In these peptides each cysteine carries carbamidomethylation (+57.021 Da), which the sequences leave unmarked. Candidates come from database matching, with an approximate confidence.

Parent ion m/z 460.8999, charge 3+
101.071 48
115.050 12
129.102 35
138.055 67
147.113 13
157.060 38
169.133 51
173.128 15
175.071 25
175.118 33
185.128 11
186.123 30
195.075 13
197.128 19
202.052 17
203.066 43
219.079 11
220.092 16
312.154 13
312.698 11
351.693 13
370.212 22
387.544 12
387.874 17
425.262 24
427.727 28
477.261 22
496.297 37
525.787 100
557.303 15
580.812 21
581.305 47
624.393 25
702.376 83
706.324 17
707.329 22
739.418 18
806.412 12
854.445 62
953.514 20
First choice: SDQPVDDKAHIR, near certain
Mods: none
Formula: C57H93N19O21
Theoretical neutral mass: 1379.6793 Da
Error: -1.1 ppm
Share of listed intensity explained: 59%
Cleavages seen: 9 of 11
Protein: DUF397 domain-containing protein (RAM_08575, A0A9R0NT87)
Protein positions: 2-13
Precursor neutral mass: 1379.678 Da
Residues the ladder does not order: S1-D2, H10-I11
Fragment assignments:
mz,ion
101.071,immonium Q
169.133,internal-PV-CO
175.071,a2
175.118,y1
197.128,internal-PV
203.066,b2
312.154,internal-PVD
312.698,y5++
370.212,y6++
425.262,y3
427.727,y7++
477.261,y8++
496.297,y4
525.787,y9++
580.812,y10-H2O++
581.305,y10-NH3++
624.393,y5
739.418,y6
854.445,y7
953.514,y8

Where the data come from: Material from Amycolatopsis mediterranei S699 was analysed. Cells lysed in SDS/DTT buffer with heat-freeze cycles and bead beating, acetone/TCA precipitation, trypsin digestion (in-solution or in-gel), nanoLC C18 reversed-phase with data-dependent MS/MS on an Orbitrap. Conditions of this sample: material: cells. Protease for the digest: trypsin. Acquisition was done on Q Exactive.